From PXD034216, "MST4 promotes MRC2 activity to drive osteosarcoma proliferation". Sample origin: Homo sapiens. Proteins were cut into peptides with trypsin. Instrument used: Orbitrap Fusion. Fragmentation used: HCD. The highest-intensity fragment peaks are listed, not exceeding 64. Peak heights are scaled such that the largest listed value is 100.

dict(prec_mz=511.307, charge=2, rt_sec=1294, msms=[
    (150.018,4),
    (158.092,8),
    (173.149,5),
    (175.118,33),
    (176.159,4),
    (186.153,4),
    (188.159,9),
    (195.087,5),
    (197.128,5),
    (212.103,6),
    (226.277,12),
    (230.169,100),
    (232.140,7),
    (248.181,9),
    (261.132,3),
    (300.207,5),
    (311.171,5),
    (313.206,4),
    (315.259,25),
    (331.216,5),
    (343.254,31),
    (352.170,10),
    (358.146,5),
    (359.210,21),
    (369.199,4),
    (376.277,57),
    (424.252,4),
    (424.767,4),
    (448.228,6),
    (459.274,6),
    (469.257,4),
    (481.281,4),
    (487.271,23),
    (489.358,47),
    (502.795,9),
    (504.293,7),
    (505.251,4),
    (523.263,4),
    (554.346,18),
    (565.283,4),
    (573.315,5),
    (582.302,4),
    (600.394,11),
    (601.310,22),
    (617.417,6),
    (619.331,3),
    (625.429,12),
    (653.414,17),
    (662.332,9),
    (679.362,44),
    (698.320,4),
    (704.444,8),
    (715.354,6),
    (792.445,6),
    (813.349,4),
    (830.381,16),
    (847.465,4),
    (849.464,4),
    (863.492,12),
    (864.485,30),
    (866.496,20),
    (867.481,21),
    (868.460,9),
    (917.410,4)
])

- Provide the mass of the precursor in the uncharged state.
  1020.599 Da, obtained as 2 × (m/z − 1.00728).

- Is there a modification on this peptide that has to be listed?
  Yes, the peptide bears a TMT 6/10/11-plex tag on the N-terminus.

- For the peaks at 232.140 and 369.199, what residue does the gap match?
  A difference of 137.059 is observed; it matches histidine (H), residue mass 137.059.

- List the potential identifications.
  (tmt)-LPNVHGR [secure, 99%]

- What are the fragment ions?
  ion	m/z
tag ion	230.169
y6+	679.362
y1+	175.118
b1+	343.254
a1+	315.259
b3+	554.346
b4+	653.414
y3-NH3+	352.170
y6-NH3+	662.332
p-NH3++	502.795
y1-NH3+	158.092
y2+	232.140
internal PNVH	448.228
internal PNV	311.171
y3+	369.199
y5-NH3+	565.283
b6++	424.252
y5+	582.302
internal PNVHG	505.251

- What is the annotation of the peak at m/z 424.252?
  That peak, m/z 424.252, is b6++: the first 6 residues (LPNVHG), charge 2+.